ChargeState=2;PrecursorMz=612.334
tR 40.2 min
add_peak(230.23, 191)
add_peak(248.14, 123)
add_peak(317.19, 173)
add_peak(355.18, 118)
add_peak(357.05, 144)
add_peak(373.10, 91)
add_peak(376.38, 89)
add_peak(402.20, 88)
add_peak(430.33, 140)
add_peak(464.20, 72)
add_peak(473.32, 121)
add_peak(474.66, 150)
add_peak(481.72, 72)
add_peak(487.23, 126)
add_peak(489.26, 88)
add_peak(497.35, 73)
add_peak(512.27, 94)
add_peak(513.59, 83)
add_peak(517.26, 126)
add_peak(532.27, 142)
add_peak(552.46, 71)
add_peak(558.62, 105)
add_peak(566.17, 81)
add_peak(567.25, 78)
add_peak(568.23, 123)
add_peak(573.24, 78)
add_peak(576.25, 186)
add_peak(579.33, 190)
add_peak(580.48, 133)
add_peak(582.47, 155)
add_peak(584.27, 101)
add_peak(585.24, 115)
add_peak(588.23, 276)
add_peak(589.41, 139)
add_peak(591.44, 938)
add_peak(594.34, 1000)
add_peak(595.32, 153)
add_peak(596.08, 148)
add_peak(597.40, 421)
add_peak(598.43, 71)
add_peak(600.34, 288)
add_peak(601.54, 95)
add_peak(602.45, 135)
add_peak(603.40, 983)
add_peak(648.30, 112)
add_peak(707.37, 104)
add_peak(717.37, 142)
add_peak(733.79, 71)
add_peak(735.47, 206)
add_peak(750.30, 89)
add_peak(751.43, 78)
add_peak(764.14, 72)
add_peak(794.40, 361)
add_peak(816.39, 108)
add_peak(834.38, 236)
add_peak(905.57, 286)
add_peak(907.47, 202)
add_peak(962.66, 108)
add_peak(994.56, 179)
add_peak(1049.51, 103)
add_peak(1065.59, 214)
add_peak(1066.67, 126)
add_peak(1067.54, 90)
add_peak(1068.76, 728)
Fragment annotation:
603.40 → precursor-H2O++
794.40 → y8
905.57 → b7
834.38 → b6
735.47 → b5
907.47 → y9
576.25 → y6
317.19 → b1
717.37 → b5-H2O
430.33 → b2
517.26 → b3
648.30 → b4
962.66 → b8
816.39 → b6-H2O
707.37 → y7
1049.51 → b9
373.10 → y4-NH3
402.20 → a2
489.26 → y5 or a3
Candidate peptides:
* [TMT6plex]-SISMSVAGSR - high, 99%
Mods: a TMT 6/10/11-plex tag on the N-terminus; Explained intensity: 32%; Protein: Keratin, type II cytoskeletal 4 (KRT4, P19013); Species: Homo sapiens

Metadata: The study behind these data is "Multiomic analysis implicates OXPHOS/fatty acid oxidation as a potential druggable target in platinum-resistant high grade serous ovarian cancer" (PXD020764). The sample was sourced from Homo sapiens. Paired high grade serous ovarian cancer cell lines taken from three patients before and after acquiring platinum resistance were treated with carboplatin (8 and 24 hours) or vehicle, in biological triplicate, and profiled by multiomics to find pathways linked to resistance. These runs are the acetylome of the cell lines, multiplexed as six TMT-10plex groups, each with a pooled bridge channel. Recorded for this sample: material: cells; health: high grade serous ovarian cancer; extract: acetyl-lysine peptide enrichment (acetylome); multiplexed conditions: cell line pairs (platinum-sensitive and resistant), carboplatin 8 h, 24 h or vehicle, plus bridge channel. Digest: trypsin. Which instrument and fragmentation? Orbitrap Fusion and CID. Fragments were measured at unit resolution, so match them within 0.5 m/z.